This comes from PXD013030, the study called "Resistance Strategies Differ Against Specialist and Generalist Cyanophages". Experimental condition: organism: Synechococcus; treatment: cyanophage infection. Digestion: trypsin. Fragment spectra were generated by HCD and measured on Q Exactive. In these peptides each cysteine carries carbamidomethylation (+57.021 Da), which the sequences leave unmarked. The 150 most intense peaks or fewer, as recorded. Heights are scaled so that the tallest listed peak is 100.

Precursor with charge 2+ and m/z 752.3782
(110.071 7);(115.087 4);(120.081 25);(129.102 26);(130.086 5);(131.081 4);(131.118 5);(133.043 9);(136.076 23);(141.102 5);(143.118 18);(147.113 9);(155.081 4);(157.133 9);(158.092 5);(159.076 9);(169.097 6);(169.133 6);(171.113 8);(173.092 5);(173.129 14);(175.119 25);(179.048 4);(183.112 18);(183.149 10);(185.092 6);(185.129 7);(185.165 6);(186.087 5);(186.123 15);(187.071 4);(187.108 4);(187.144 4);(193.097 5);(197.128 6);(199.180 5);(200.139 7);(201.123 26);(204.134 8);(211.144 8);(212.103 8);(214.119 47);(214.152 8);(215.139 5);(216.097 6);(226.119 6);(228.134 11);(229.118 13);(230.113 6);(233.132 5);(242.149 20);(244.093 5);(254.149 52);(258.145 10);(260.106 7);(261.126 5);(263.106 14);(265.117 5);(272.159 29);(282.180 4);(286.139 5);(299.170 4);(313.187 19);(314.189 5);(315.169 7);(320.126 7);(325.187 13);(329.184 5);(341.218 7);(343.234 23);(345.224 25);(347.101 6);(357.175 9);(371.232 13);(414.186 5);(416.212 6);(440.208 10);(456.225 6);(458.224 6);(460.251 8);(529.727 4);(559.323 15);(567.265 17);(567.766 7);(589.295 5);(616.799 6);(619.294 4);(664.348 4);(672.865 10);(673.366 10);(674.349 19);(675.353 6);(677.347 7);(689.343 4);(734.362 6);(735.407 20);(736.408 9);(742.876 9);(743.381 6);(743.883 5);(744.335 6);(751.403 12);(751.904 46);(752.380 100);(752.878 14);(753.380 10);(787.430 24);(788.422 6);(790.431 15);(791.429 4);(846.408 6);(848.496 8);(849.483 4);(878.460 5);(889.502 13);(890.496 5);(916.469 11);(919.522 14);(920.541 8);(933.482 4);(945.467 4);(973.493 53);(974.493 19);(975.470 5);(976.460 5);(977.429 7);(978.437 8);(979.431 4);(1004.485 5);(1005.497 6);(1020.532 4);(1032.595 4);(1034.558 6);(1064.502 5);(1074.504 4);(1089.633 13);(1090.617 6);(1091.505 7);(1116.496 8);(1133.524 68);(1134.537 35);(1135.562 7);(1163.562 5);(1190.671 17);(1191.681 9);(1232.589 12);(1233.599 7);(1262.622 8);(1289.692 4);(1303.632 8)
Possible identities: {"ISAVCGELDVDGLR": "secure"}
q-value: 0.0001
Precursor neutral mass: 1502.742 Da
Interpreted peaks: 133.043 imm. C(cam); 158.092 y1-17; 173.129 a2; 175.119 y1; 183.112 b2-18; 201.123 b2; 254.149 b3-18; 258.145 int. SAV; 272.159 b3; 286.139 int. DGL; 343.234 a4; 345.224 y3; 347.101 int. CGE; 371.232 b4; 460.251 y4; 559.323 y5; 567.265 y10^2+; 567.766 y10^2+ iso1; 616.799 y11^2+; 674.349 y6; 675.353 y6 iso1; 752.380 precursor^2+; 752.878 precursor^2+ iso1; 753.380 precursor^2+ iso2; 787.430 y7; 916.469 y8; 973.493 y9; 974.493 y9 iso1; 1116.496 y10-17; 1133.524 y10; 1232.589 y11; 1233.599 y11 iso1; 1303.632 y12